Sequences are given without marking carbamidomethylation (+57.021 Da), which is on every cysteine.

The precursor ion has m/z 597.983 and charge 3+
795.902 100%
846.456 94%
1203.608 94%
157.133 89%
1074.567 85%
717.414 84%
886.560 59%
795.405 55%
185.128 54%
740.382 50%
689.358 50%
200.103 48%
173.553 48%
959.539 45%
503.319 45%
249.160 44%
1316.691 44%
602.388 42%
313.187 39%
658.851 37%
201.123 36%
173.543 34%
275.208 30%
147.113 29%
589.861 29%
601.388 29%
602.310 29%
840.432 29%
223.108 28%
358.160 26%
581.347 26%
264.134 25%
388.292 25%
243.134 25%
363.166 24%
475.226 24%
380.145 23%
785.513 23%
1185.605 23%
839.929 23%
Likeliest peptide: LAQYLEDLEDVDLKK, probability 99%
PTMs: none
Theoretical neutral mass: 1790.9302 Da
Share of listed intensity explained: 73%
Bond coverage: 14 of 14
Organism: Mus musculus
Precursor neutral mass: 1790.927 Da
Stretches of unproven order: none
Marked peaks:
795.902	y13-NH3^2
846.456	y7
1203.608	y10
157.133	a2
1074.567	y9
717.414	y6
795.405	y13-H2O^2
185.128	b2
740.382	y12^2
200.103	int(AQ)
959.539	y8
503.319	y4
1316.691	y11
602.388	y5
313.187	b3
658.851	y11^2
275.208	y2
147.113	y1
602.310	y10^2
840.432	y14^2 iso1
358.160	int(LED)
388.292	y3
243.134	int(LE)
363.166	int(AQY)
1185.605	y10-H2O
839.929	y14^2

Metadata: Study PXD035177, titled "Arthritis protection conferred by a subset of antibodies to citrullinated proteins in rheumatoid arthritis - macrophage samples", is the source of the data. The sample derives from Mus musculus. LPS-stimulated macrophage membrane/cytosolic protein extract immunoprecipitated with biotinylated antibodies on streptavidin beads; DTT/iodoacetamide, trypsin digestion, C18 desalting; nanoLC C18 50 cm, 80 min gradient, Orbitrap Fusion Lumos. Conditions of this sample: material: macrophage protein extract; treatment: LPS stimulation overnight; dose: 500 ng/ml LPS; extract: immunoprecipitation with biotinylated monoclonal antibody. Enzymatic digestion was performed using trypsin. Run on Orbitrap Fusion Lumos, fragmented with HCD.